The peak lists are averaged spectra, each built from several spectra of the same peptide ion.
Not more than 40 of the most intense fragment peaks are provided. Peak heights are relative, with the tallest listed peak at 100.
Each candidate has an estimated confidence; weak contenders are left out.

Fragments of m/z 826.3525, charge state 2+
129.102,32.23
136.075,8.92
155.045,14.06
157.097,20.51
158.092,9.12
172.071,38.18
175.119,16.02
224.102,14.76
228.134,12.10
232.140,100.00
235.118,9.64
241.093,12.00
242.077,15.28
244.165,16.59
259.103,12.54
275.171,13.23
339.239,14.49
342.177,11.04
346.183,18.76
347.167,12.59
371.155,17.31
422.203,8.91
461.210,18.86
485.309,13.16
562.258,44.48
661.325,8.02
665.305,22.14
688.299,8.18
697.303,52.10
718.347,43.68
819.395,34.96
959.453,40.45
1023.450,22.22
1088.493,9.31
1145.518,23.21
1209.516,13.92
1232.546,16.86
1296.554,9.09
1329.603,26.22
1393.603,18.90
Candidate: NGSPSGEGM[+15.9949]TGVTNN[+0.9840]GR (probable, 95%)
Mods: oxidation on M9 and deamidation on N15 | Share of listed intensity explained: 83% | Bonds covered: 13 of 16 | Order not shown by the fragments: N1-G2, G6-E7, G8-M9
Annotation: 129.102 = int GV-CO | 155.045 = b(2)-NH3 | 157.097 = int GV | 158.092 = y(1)-NH3 | 172.071 = b(2) | 175.119 = y(1) | 232.140 = y(2) | 241.093 = b(3)-H2O | 242.077 = b(3)-NH3 | 259.103 = b(3) | 347.167 = y(3) | 371.155 = int PSGE | 461.210 = y(4) | 562.258 = y(5) | 661.325 = y(6) | 665.305 = y(14)-CH4SO^2 | 688.299 = y(14)-H2O^2 | 697.303 = y(14)^2 | 718.347 = y(7) | 819.395 = y(8) | 959.453 = y(10)-CH4SO | 1023.450 = y(10) | 1088.493 = y(11)-CH4SO | 1145.518 = y(12)-CH4SO | 1209.516 = y(12) | 1232.546 = y(13)-CH4SO | 1296.554 = y(13) | 1329.603 = y(14)-CH4SO | 1393.603 = y(14)

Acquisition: Derived from Escherichia coli. Precursor fragmentation: HCD.